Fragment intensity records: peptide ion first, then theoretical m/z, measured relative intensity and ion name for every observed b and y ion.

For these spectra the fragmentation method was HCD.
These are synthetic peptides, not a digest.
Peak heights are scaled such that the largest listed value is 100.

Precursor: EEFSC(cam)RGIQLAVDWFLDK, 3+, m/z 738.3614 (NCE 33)
147.113 74 y1
259.092 51 b2
262.140 29 y2
375.224 56 y3
522.292 60 y4
708.372 51 y5
823.398 81 y6
904.462 41 y15^2
922.467 83 y7
977.996 90 y16^2
993.504 100 y8
1106.588 40 y9
1107.489 31 b9

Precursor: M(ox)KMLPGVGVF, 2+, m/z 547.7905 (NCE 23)
166.086 100 y1
265.155 9 y2
322.176 8 y3
415.717 11 b8^2
465.251 56 b9^2
520.262 34 b4
575.319 40 y6
617.315 5 b5
773.405 28 b7
830.426 33 b8
929.495 42 b9

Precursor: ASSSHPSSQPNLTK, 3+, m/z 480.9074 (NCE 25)
147.113 2 y1
159.076 21 b2
235.603 1 b5^2
248.160 3 y2
284.130 1 b6^2
286.674 9 y5^2
327.646 1 b7^2
350.703 1 y6^2
361.245 1 y3
371.162 2 b8^2
394.219 1 y7^2
435.191 2 b9^2
470.199 2 b5
475.287 1 y4
486.261 10 y9^2
540.739 1 b11^2
554.791 9 y10^2
572.340 28 y5
597.281 1 b12^2
598.307 7 y11^2
641.823 100 y12^2
647.805 1 b13^2
654.284 1 b7
685.339 82 y13^2
700.399 1 y6
741.316 2 b8
787.431 2 y7
869.375 2 b9
874.463 2 y8
971.516 17 y9
1080.470 1 b11

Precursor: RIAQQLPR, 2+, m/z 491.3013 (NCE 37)
175.119 50 y1
235.148 19 b4^2
270.192 7 b2
272.172 36 y2
299.177 10 b5^2
341.230 18 b3
385.256 12 y3
413.251 1 y7^2
469.288 55 b4
513.314 13 y4
597.347 94 b5
641.373 19 y5
710.431 67 b6
712.410 100 y6
807.484 12 b7
825.494 91 y7

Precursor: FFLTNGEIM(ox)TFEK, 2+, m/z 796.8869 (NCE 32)
147.113 8 y1
276.155 8 y2
295.144 100 b2
408.228 10 b3
423.224 10 y3
509.276 3 b4
524.271 19 y4
542.753 1 y9^2
671.307 20 y5
784.391 17 y6
913.434 7 y7
970.455 22 y8
1069.502 1 b9
1084.498 24 y9
1170.550 1 b10
1185.546 30 y10
1298.630 15 y11

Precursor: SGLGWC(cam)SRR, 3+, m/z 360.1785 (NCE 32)
145.061 15 b2
175.119 61 y1
209.630 3 y3^2
289.645 8 y4^2
382.685 15 y5^2
411.195 100 y6^2
418.252 3 y3
467.737 24 y7^2
496.248 34 y8^2
578.283 7 y4

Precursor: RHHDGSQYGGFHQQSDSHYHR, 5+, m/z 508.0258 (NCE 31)
175.119 55 y1
216.117 13 b3^2
273.630 61 b4^2
294.167 62 b2
302.141 31 b5^2
306.654 22 y4^2
312.178 48 y2
345.657 28 b6^2
350.170 89 y5^2
409.686 49 b7^2
431.226 21 b3
432.194 23 y10^3
451.199 20 y7^2
475.241 100 y3
491.218 15 b8^2
500.224 13 y12^3
515.228 8 y8^2
519.231 36 y13^3
519.729 9 b9^2
545.910 10 b14^3
546.253 21 b4
548.239 29 b10^2
573.585 33 y14^3
579.258 16 y9^2
612.300 20 y4
613.263 30 b16^3
621.774 17 b11^2
642.274 7 b17^3
647.787 25 y10^2
690.303 21 b12^2
690.307 21 b6
699.332 22 y5
778.343 42 y13^2
814.359 8 y6
818.362 20 b14^2
818.365 20 b7
859.875 26 y14^2
901.391 11 y7
919.391 12 b16^2

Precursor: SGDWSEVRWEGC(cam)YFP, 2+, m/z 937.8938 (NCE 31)
116.071 100 y1
263.139 97 y2
616.770 12 b10^2
725.296 42 b12^2
761.310 18 b7
917.411 38 b8
1103.490 11 b9
1213.546 12 y9
1232.533 62 b10
1289.555 15 b11
1449.585 41 b12
1612.649 18 b13

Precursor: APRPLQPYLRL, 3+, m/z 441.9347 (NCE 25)
132.102 1 y1
169.097 1 b2
211.629 1 b4^2
268.171 4 b5^2
282.679 4 y4^2
288.203 1 y2
325.198 2 b3
331.205 31 y5^2
332.200 28 b6^2
380.727 1 b7^2
401.287 7 y3
422.251 1 b4
462.259 1 b8^2
535.335 43 b5
564.350 10 y4
578.353 3 y9^2
626.880 6 y10^2
661.403 100 y5
663.394 23 b6
789.462 1 y6

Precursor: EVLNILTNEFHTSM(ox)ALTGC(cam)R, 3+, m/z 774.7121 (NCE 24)
175.119 2 y1
229.118 22 b2
342.202 6 b3
392.171 3 y3
456.245 12 b4
493.219 6 y4
569.329 14 b5
575.261 3 y10^2
606.303 2 y5
648.795 6 y11^2
677.340 3 y6
682.413 2 b6
713.316 4 y12^2
770.338 19 y13^2
820.861 53 y14^2
858.917 1 b15^2
877.403 100 y15^2
911.407 3 y8
933.945 25 y16^2
990.967 36 y17^2
1012.455 2 y9
1047.509 33 y18^2
1149.514 3 y10

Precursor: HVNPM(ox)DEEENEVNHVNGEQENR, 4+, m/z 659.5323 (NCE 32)
175.119 10 y1
224.619 2 b4^2
237.135 15 b2
289.162 17 y2
298.136 15 b5^2
351.178 100 b3
355.650 16 b6^2
418.204 8 y3
420.171 5 b7^2
448.230 6 b4
484.693 2 b8^2
541.752 18 y9^2
546.263 22 y4
595.266 38 b5
598.774 23 y10^2
648.308 24 y11^2
670.757 4 b11^2
675.306 3 y5
710.293 35 b6
712.829 15 y12^2
732.327 20 y6
762.317 5 y19^3
769.851 41 y13^2
834.372 32 y14^2
839.335 20 b7
846.370 54 y7
898.893 22 y15^2
945.438 27 y8
963.415 4 y16^2
968.378 16 b8
980.908 3 b17^2
1020.928 7 y17^2
1082.497 14 y9
1097.420 4 b9
1196.540 14 y10
1295.609 2 y11

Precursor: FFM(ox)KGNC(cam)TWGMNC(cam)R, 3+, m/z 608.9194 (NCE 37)
175.119 82 y1
295.144 100 b2
335.150 14 y2
449.193 78 y3
637.254 75 y5
692.289 14 y11^2
823.334 44 y6
839.341 78 y13^2

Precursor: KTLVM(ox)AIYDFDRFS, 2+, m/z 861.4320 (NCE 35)
106.050 2 y1
230.150 25 b2
253.118 6 y2
343.234 23 b3
409.219 77 y3
442.302 18 b4
524.246 13 y4
589.338 6 b5
660.375 13 b6
671.315 100 y5
735.376 6 b12^2
773.459 9 b7
786.342 31 y6
949.405 99 y7
1051.549 5 b9
1062.489 52 y8
1133.526 89 y9
1280.562 25 y10
1379.630 10 y11